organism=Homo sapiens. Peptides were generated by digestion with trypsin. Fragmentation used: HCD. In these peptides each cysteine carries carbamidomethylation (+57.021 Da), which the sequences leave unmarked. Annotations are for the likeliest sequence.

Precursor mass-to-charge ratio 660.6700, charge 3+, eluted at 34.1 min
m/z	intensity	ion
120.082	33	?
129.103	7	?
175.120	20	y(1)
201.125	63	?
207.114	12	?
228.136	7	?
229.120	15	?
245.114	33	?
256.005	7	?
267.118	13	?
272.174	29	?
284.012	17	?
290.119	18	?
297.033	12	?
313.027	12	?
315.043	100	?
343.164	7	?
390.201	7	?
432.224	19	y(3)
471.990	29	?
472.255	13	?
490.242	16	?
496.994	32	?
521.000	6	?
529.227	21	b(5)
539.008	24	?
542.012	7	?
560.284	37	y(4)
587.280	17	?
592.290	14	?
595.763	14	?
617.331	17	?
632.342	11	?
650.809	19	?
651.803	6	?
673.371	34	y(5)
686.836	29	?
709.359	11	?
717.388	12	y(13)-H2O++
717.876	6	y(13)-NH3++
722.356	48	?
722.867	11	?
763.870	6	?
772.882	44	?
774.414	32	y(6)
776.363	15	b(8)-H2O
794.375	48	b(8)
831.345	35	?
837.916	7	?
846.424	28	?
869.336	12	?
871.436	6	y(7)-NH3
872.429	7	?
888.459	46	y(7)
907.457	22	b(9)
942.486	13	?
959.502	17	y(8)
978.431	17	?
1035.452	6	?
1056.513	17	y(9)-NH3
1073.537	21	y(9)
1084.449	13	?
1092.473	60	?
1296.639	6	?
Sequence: SPEQSPPAINANTLQQER - 0.99
Elemental formula: C82H134N26O31; Calculated mass: 1978.9708 Da; Precursor error: +8.7 ppm; Cleavages seen: 10 of 17; Protein's organism: Homo sapiens